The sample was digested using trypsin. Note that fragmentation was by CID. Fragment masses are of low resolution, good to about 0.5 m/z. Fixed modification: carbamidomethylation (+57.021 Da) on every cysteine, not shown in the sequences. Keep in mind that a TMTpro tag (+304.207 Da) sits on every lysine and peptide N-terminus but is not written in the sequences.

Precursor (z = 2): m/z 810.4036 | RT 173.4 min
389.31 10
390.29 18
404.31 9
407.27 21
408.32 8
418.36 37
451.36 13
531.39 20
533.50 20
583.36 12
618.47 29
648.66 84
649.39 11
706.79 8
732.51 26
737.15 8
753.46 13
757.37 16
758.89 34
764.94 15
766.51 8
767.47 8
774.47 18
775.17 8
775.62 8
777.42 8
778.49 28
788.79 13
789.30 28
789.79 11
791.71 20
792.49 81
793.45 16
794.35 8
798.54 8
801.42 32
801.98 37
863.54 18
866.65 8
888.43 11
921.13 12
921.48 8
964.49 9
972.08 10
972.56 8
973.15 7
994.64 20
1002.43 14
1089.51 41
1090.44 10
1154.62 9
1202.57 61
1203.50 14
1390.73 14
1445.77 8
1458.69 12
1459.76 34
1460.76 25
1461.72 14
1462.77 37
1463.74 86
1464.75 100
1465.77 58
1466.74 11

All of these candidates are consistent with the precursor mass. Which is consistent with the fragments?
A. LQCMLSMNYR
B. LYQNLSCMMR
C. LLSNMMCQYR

Option C: LLSNMMCQYR. Matched b and y ion counts: 5 for A, 3 for B and 13 for C.

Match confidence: high
What each peak is: 1202.57 is y9; 1089.51 is y8; 418.36 is b1; 801.42 is parent-H2O(2+); 618.47 is b3; 732.51 is b4; 531.39 is b2; 994.64 is b6; 863.54 is b5; 390.29 is a1; 757.37 is y5; 1002.43 is y7; 1203.50 is y9 13C; 888.43 is y6; 1090.44 is y8 13C; 1154.62 is b7; 1445.77 is b9